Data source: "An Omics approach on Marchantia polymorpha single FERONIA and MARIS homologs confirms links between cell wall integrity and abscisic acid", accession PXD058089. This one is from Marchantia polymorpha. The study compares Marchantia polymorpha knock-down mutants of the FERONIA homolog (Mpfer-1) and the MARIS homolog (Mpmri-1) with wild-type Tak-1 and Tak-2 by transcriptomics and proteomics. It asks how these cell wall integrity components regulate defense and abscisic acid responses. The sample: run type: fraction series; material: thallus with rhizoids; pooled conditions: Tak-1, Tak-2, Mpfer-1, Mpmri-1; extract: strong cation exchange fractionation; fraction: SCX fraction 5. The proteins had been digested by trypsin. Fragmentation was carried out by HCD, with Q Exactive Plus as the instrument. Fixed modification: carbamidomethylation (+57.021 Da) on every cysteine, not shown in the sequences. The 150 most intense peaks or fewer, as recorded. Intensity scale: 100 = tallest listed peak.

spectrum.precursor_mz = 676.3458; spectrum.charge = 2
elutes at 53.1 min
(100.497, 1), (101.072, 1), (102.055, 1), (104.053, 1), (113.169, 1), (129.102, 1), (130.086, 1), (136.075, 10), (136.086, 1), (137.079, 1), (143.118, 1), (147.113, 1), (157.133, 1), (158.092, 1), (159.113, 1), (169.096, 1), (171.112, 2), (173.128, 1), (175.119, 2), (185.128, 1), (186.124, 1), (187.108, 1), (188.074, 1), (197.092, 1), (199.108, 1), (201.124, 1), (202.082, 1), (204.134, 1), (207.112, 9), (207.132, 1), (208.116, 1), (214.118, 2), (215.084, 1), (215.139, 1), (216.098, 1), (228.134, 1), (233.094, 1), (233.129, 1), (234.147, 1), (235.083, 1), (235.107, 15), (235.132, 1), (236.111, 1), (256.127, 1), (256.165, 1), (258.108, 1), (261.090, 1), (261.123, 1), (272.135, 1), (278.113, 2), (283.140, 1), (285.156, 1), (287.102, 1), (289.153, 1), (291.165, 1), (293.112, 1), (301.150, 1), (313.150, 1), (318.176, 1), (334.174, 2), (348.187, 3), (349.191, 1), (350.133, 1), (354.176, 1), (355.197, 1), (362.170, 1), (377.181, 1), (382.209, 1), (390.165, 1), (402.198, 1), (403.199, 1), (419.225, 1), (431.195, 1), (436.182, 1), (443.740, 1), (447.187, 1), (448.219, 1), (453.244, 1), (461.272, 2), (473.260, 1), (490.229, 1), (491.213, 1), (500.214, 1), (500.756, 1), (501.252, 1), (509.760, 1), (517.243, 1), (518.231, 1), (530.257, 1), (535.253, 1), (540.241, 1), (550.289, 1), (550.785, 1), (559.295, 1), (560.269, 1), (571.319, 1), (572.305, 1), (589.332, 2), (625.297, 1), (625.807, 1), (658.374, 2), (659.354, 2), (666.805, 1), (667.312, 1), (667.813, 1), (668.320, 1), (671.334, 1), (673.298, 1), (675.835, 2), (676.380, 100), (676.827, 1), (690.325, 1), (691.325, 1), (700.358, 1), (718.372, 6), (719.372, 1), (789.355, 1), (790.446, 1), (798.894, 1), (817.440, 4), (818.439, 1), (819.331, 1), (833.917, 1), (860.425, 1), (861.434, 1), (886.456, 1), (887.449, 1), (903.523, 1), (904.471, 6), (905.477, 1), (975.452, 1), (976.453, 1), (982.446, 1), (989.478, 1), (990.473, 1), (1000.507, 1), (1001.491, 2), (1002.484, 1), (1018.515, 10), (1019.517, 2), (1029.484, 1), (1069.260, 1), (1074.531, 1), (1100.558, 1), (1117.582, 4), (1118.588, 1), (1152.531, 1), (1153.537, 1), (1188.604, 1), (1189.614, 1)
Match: YAVNSVEQLGGSK
Assignment confidence: very high
Modified residues: none | Precursor error: -0.7 ppm | Bonds covered: 11 of 12 | From protein: Mitochondrial Rho GTPase (AXG93_4530s1130, A0A176VVL6) | Protein positions: 454-466 | Organism: Marchantia polymorpha | Observed mass: 1350.677 Da | Residues the ladder does not order: Y1-A2
Fragment matches: 147.113 [y1+]; 234.147 [y2+]; 291.165 [y3+]; 348.187 [y4+]; 461.272 [y5+]; 589.332 [y6+]; 718.372 [y7+]; 817.440 [y8+]; 904.471 [y9+]; 1018.515 [y10+]; 509.760 [y10++]; 1117.582 [y11+]; 559.295 [y11++]; 235.107 [b2+]; 334.174 [b3+]; 448.219 [b4+]; 535.253 [b5+]; 129.102 [y1-H2O+]; 130.086 [y1-NH3+]; 571.319 [y6-H2O+]; 572.305 [y6-NH3+]; 700.358 [y7-H2O+]; 886.456 [y9-H2O+]; 1000.507 [y10-H2O+]; 1001.491 [y10-NH3+]; 500.756 [y10-H2O++]; 1100.558 [y11-NH3+]; 550.289 [y11-H2O++]; 550.785 [y11-NH3++]; 431.195 [b4-NH3+]; 517.243 [b5-H2O+]; 207.112 [a2+]; 143.118 [internal AV-CO]; 159.113 [internal SV-CO]; 169.096 [internal SV-H2O]; 171.112 [internal AV]; 186.124 [internal VN-CO]; 187.108 [internal SV]; 202.082 [internal NS]; 214.118 [internal VN]; 228.134 [internal LGG]; 258.108 [internal EQ]; 283.140 [internal VNS-H2O]; 285.156 [internal AVN]; 301.150 [internal VNS]; 101.072 [immonium Q]; 102.055 [immonium E]; 136.075 [immonium Y]; 137.079 [immonium Y iso1]; 208.116 [a2+ iso1]; 236.111 [b2+ iso1]; 349.191 [y4+ iso1]; 719.372 [y7+ iso1]; 818.439 [y8+ iso1]; 905.477 [y9+ iso1]; 1019.517 [y10+ iso1]; 1118.588 [y11+ iso1]